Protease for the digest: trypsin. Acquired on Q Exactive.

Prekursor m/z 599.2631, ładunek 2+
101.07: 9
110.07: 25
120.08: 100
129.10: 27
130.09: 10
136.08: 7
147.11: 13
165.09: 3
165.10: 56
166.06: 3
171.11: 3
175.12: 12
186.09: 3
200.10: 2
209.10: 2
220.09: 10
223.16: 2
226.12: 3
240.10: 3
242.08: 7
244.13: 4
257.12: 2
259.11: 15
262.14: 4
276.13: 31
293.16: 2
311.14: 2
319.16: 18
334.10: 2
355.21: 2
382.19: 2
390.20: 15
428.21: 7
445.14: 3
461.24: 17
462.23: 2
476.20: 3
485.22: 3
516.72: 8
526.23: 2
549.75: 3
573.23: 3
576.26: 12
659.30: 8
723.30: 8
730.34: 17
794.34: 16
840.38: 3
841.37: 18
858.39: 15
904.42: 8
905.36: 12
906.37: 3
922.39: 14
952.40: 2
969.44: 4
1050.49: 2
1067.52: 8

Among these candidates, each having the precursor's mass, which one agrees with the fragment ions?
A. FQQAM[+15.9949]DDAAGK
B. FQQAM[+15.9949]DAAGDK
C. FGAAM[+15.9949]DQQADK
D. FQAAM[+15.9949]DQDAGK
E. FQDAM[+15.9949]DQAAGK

B (FQQAM[+15.9949]DAAGDK). b and y ions matched in the spectrum: 7 for A, 10 for B, 5 for C, 4 for D and 3 for E.

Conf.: 99%
Fragment annotation:
| m/z | ion |
|---|---|
| 120.08 | imm F |
| 276.13 | b2 |
| 129.10 | y1-H2O |
| 319.16 | y3 |
| 730.34 | y8-CH4SO |
| 461.24 | y5 |
| 794.34 | y8 |
| 390.20 | y4 |
| 858.39 | y9-CH4SO |
| 259.11 | b2-NH3 |
| 922.39 | y9 |
| 147.11 | y1 |
| 576.26 | y6 |
| 905.36 | y9-NH3 |
| 130.09 | y1-NH3 |
| 101.07 | imm Q |
| 659.30 | y7-CH4SO |
| 723.30 | y7 |
| 516.72 | y10-H2O++ |
| 262.14 | y2 |
| 244.13 | y2-H2O |
| 200.10 | internal QA |
| 257.12 | internal QQ |
| 334.10 | internal AM[+15.9949]D |